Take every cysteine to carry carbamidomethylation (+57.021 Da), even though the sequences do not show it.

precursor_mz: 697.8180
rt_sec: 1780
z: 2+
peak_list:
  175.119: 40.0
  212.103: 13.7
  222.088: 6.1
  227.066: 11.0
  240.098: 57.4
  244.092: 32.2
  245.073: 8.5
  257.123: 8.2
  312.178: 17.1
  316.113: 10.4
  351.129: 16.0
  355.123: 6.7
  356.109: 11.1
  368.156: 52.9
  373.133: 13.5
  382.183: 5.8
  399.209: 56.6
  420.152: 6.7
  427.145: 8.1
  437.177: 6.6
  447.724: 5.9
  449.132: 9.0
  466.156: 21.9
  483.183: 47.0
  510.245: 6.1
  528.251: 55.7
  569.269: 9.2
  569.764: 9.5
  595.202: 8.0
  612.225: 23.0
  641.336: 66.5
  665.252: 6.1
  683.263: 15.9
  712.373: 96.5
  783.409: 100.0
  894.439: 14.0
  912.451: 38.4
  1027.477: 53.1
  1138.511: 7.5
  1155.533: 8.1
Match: [-17.0265]-QQQDEAALESHR, probability 99%
Calculated mass: 1393.6222 Da
Error: -0.6 ppm
Matched intensity: 94%
Bonds covered: 10 of 11
From protein: Acetyl-CoA acetyltransferase (bktB, Q1LNN1)
Location: 174-185
Order not fixed by the main ion series: Q1-Q2
Assigned peaks: y1 at 175.119, y2 at 312.178, y3 at 399.209, y4 at 528.251, y5 at 641.336, y6 at 712.373, y7 at 783.409, y8 at 912.451, y9 at 1027.477, y10 at 1155.533, b2 at 240.098, b3 at 368.156, b4 at 483.183, b5 at 612.225, b6 at 683.263, y3-17 at 382.183, y4-18 at 510.245, y8-18 at 894.439, y8-18^2+ at 447.724, y10-17 at 1138.511, y10-18^2+ at 569.269, y10-17^2+ at 569.764, b2-18 at 222.088, b3-17 at 351.129, b4-17 at 466.156, b5-17 at 595.202, b6-18 at 665.252, a2 at 212.103, internal-QD at 244.092, internal-QQ at 257.123, internal-DEA at 316.113, internal-QDE-18 at 355.123, internal-QDE at 373.133

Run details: This one is from Cupriavidus metallidurans CH34. Recorded for this sample: medium: Tris-buffered mineral salt medium with sodium gluconate. Cleaved with trypsin. Instrument: Orbitrap Exploris 480 (fragmentation by HCD).